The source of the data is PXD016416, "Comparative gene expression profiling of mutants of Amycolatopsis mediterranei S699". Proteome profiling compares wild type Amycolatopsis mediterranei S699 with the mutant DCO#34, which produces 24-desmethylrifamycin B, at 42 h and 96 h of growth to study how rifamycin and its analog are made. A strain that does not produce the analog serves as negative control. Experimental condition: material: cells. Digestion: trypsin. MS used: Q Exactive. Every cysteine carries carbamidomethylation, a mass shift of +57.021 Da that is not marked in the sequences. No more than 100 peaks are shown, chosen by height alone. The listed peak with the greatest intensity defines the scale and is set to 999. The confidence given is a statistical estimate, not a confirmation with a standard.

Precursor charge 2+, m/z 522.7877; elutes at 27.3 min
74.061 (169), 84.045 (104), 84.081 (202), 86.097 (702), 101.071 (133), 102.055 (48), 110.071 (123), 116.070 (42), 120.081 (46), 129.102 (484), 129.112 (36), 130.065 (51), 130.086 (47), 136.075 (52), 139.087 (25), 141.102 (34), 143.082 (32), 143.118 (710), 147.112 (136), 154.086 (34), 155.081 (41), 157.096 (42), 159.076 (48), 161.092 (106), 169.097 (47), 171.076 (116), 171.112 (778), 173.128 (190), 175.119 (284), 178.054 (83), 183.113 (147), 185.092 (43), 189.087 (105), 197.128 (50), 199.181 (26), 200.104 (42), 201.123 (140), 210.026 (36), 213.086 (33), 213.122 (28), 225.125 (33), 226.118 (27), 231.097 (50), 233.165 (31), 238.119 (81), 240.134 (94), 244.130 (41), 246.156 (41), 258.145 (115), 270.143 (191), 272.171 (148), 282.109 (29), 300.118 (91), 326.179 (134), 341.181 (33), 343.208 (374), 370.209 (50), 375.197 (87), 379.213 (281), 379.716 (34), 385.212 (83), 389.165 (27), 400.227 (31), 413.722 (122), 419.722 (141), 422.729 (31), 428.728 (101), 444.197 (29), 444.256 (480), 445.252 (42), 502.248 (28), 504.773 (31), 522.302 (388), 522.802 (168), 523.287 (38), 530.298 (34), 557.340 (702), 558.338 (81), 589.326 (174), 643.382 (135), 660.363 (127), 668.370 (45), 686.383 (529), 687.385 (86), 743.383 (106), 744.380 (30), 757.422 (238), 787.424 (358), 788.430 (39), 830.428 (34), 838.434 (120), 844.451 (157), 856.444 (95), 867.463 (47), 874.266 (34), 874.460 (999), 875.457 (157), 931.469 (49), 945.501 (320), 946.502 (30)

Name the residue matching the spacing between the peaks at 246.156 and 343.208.
Between the peaks lies a gap of 97.052, matching proline (P), for which the residue mass is 97.053.

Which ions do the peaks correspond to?
175.12 → y1 +R
246.16 → y2 +A
343.21 → y3 +P
444.26 → y4 +T
557.34 → y5 +L
686.38 → y6 +E
787.42 → y7 +T
874.46 → y8 +S
945.50 → y9 +A
171.11 → b2 +VA
258.15 → b3 +S
326.18 → y3-NH3
668.37 → y6-H2O
385.21 → y7-H2O^2
856.44 → y8-H2O
428.73 → y8-H2O^2
240.13 → b3-H2O
341.18 → b4-H2O
143.12 → a2
141.10 → int(PA-CO)
159.08 → int(AS)
161.09 → int(ST-CO)
169.10 → int(PA)
171.08 → int(ST-H2O)
189.09 → int(ST)
213.09 → int(TE-H2O)
231.10 → int(TE)
270.14 → int(TPA)
389.17 → int(ASTE)
74.06 → T immonium
84.05 → E-H2O immonium
86.10 → L/I immonium
102.06 → E immonium
129.11 → R immonium
558.34 → y5 isotope
687.39 → y6 isotope
788.43 → y7 isotope
875.46 → y8 isotope
946.50 → y9 isotope

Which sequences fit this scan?
1) VASTELTPAR | almost certain

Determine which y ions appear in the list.
y1, y2, y3, y4, y5, y6, y7, y8 and y9.

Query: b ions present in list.
b2 and b3.